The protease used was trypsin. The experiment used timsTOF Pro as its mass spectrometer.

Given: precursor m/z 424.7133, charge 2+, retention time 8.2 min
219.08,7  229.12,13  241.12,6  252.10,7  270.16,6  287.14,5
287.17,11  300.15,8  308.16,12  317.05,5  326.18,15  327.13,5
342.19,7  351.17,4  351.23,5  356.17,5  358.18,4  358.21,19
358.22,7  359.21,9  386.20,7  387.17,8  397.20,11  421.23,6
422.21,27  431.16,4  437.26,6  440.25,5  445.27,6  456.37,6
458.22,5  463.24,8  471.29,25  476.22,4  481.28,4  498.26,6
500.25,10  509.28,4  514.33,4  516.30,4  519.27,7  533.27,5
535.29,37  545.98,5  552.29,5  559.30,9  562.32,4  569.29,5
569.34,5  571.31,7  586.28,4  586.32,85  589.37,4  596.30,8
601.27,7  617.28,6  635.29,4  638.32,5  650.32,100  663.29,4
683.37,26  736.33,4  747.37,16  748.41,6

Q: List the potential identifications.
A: TPDLAM[Oxidation]GK, 99%

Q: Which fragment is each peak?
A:
- y3, 351.17
- y4, 422.21
- y5, 535.29
- y6, 650.32
- y7, 747.37
- b5, 498.26
- y3-CH4SO, 287.17
- y4-CH4SO, 358.21
- y5-CH4SO, 471.29
- y6-CH4SO, 586.32
- y7-CH4SO, 683.37
- int. DLA, 300.15
- int. PDLAM[Oxidation]G, 601.27

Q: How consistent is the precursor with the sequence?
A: The expected m/z is 424.7128, making the error +1.3 ppm.

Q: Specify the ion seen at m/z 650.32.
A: The peak at m/z 650.32 comes from y6, that is, the last 6 residues (DLAMGK), charge 1+.

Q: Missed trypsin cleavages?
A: Count: 0.